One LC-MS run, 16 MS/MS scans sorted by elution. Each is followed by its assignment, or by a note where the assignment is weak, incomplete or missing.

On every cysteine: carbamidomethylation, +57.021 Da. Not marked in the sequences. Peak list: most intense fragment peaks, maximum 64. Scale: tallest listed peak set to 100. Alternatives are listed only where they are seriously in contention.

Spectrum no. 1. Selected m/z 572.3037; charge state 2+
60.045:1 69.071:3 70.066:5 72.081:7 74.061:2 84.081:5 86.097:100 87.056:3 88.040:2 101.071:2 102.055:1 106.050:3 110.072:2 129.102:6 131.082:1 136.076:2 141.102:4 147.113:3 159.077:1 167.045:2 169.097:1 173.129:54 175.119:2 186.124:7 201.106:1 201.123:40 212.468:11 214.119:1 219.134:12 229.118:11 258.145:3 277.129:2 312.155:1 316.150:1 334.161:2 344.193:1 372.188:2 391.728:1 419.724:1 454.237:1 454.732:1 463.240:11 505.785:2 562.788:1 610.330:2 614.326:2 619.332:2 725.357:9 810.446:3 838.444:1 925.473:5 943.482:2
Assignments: no assignments
Possible identities: no confident match

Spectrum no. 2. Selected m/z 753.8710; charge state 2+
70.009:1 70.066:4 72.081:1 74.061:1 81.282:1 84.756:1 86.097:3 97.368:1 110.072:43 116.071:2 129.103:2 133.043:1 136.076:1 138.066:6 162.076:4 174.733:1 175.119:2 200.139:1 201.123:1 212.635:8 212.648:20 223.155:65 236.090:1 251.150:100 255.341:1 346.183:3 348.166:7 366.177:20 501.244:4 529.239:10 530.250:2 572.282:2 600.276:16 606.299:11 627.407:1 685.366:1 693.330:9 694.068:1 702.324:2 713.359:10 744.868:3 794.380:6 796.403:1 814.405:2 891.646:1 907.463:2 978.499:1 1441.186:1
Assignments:
70.07: Imm-P
74.06: Imm-T
86.10: Imm-L/I
110.07: Imm-H
136.08: Imm-Y
175.12: y1
223.16: a2
251.15: b2
346.18: y4
348.17: b3-H2O
366.18: b3
501.24: a4
529.24: b4
572.28: b10-H2O^2
600.28: b5
606.30: y6
685.37: a6
693.33: y7
713.36: b6
744.87: precursor-H2O^2
794.38: y8
796.40: b7-H2O
814.41: b7
907.46: y9
978.50: y10
Possible identities:
  HIDYALTSPYGGGR - high, 90%
Error: +0.8 ppm
Intensity explained: 84%

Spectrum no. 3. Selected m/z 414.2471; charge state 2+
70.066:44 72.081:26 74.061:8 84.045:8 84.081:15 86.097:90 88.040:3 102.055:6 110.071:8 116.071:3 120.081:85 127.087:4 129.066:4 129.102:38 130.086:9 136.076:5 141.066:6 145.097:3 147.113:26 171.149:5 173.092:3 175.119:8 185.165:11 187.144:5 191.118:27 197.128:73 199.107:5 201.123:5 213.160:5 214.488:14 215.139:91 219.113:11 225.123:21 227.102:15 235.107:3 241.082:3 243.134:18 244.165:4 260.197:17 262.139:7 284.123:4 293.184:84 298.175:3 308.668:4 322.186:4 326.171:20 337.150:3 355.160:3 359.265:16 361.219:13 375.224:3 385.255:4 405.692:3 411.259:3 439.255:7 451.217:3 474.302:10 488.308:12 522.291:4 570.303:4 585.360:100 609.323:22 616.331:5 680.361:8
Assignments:
70.07: Imm-P
72.08: Imm-V
84.05: Imm-E-H2O
84.08: Imm-K-NH3
86.10: Imm-L/I
102.06: a1
129.10: y1-H2O
130.09: y1-NH3
147.11: y1
185.17: int VL-CO
199.11: int PE-CO
213.16: int VL
215.14: a2
225.12: b2-H2O
227.10: int PE
243.13: b2
260.20: y2
293.18: y5^2
326.17: int PEV
359.27: y3
439.26: int LPEV
451.22: b4-H2O
488.31: y4
585.36: y5
Possible identities:
  ELPEVLK - high, 85%
Error: -0.4 ppm
Intensity explained: 63%
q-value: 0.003

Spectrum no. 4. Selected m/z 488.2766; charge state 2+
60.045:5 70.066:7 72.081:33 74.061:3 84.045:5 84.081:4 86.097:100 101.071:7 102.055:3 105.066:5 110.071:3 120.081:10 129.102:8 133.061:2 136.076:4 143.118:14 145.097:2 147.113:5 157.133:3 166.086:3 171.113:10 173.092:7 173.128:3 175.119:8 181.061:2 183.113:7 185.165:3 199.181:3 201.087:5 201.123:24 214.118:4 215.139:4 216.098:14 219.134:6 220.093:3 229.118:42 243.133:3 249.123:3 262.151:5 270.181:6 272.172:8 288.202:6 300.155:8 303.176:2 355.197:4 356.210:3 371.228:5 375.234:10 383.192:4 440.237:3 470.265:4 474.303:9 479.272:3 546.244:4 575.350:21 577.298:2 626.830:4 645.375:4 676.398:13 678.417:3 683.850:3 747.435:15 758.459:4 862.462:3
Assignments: no assignments
Possible identities: no peptide assigned

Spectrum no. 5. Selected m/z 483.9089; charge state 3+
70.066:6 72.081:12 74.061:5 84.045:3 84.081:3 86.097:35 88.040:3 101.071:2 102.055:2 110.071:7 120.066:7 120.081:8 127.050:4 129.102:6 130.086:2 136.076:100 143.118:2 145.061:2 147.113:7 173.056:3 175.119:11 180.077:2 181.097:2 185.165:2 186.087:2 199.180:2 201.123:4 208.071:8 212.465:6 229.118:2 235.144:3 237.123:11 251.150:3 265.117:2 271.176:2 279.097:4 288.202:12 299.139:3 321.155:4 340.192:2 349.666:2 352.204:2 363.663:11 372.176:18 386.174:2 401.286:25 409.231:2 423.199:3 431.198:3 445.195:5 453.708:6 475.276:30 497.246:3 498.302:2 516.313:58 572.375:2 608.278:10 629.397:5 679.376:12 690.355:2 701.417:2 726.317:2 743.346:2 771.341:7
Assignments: no assignments
Possible identities: no peptide assigned

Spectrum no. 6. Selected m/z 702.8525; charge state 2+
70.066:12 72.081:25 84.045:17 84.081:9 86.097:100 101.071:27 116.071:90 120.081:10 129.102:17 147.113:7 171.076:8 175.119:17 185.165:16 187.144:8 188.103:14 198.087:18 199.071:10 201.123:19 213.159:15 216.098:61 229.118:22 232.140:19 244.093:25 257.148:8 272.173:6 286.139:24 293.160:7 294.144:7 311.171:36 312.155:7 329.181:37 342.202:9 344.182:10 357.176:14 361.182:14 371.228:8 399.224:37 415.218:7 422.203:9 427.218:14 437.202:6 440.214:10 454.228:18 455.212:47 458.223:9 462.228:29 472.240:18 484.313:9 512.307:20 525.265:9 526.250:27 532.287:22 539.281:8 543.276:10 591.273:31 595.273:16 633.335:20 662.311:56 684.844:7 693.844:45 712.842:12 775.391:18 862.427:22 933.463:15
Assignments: no assignments
Possible identities: none found

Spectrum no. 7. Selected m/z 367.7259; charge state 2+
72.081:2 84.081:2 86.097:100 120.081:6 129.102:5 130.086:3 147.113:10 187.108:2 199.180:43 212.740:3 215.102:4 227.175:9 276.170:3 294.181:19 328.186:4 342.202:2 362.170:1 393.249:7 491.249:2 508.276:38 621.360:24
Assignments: no assignments
Possible identities: unknown

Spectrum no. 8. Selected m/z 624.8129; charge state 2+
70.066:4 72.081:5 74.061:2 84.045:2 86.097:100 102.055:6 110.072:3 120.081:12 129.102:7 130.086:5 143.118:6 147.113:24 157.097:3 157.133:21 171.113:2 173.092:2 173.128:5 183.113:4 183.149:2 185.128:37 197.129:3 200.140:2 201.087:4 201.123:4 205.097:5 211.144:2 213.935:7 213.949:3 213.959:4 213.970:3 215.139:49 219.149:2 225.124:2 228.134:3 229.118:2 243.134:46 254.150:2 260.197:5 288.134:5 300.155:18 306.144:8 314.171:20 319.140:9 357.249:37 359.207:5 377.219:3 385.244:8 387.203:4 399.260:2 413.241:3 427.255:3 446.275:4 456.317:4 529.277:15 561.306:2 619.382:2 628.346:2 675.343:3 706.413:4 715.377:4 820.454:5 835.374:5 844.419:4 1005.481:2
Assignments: no assignments
Possible identities: no reliable match
Part of the spectrum fits: LAELNSYVPIK, 2+, precursor 623.86. Ions: y1 147.11, b2 185.13, y2 260.20, b3 314.17, y3 357.25, b4 427.26, y4 456.32, y5 619.38, y6 706.41, y7 820.45

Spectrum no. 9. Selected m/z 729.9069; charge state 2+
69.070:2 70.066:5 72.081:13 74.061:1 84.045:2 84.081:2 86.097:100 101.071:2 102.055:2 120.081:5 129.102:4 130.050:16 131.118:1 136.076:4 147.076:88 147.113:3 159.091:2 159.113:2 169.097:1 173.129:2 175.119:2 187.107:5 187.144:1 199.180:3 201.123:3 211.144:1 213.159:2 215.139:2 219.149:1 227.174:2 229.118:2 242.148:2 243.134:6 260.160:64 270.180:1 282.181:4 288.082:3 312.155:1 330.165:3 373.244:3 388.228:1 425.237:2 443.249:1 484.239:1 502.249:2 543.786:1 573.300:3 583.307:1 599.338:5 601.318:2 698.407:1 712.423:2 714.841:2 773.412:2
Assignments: no assignments
Possible identities: no reliable match

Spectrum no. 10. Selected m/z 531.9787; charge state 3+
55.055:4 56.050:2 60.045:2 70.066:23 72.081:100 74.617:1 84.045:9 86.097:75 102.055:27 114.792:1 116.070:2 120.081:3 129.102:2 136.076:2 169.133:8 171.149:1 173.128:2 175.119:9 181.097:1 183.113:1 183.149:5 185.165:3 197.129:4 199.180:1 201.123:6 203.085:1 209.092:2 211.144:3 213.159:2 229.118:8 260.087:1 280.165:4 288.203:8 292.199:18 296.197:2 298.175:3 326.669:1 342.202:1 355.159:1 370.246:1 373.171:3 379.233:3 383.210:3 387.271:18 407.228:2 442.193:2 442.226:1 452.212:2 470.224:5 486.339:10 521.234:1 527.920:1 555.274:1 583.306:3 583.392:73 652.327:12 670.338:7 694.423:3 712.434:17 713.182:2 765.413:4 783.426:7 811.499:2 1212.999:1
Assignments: no assignments
Possible identities: unknown

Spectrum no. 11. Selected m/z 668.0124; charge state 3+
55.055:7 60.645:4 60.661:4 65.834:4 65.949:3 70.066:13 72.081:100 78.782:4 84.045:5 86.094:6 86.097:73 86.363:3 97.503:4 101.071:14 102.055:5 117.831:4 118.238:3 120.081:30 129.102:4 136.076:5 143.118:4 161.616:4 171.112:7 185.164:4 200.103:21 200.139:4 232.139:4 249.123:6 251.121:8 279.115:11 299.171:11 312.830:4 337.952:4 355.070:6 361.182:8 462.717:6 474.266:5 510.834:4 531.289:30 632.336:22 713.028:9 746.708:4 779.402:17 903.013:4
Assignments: no assignments
Possible identities: none found

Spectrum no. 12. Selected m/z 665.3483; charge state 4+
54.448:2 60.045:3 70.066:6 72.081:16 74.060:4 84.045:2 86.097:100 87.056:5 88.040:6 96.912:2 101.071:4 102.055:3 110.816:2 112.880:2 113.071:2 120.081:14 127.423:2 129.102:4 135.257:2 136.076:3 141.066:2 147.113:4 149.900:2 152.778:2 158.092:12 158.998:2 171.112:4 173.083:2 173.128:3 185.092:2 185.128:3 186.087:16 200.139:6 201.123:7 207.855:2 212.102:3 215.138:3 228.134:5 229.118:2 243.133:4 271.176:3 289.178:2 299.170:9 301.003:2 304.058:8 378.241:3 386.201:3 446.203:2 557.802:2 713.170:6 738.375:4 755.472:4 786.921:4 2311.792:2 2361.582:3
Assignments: no assignments
Possible identities: unknown

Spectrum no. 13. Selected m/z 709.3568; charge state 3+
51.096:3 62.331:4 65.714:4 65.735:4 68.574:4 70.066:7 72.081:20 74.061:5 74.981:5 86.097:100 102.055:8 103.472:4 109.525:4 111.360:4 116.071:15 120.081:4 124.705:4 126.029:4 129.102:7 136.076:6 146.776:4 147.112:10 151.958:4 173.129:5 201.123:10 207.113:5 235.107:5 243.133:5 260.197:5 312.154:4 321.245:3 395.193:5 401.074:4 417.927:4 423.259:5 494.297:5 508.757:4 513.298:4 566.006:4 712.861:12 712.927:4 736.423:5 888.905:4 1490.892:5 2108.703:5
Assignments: no assignments
Possible identities: no confident match

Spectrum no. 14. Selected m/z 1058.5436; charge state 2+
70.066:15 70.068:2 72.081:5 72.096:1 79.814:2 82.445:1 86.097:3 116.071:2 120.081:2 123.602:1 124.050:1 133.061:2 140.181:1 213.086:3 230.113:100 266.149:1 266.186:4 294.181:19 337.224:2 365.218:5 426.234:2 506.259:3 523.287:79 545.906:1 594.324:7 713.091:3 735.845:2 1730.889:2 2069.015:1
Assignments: no assignments
Possible identities: no peptide assigned

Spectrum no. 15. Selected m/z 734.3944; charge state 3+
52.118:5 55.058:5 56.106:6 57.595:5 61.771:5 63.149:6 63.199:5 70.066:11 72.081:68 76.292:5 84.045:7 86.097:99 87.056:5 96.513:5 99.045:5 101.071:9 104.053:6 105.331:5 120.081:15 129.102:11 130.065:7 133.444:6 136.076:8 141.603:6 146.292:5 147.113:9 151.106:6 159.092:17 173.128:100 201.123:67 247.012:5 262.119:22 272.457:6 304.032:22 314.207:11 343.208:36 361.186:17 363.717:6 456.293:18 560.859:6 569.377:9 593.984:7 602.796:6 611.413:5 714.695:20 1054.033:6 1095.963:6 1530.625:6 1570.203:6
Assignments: no assignments
Possible identities: unidentified

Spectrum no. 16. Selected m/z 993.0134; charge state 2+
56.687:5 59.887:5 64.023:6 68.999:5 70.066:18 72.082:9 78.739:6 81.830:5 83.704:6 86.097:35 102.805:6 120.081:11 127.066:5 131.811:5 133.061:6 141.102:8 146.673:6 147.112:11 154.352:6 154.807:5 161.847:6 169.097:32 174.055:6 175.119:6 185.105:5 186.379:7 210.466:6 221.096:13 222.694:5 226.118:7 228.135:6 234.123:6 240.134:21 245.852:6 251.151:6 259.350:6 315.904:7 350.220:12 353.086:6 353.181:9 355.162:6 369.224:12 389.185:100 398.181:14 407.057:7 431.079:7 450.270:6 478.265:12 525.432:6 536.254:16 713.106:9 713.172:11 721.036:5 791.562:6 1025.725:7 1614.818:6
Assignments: no assignments
Possible identities: no reliable match

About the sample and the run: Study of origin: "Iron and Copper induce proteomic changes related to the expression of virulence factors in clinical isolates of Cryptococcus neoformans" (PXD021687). Organism: Cryptococcus neoformans VNI. Sample conditions: strain: clinical isolate 2807 (VNI); material: cytoplasmic protein extract of yeast cells; medium: minimal medium. The peptides come from proteins digested with trypsin. Run on Q Exactive HF.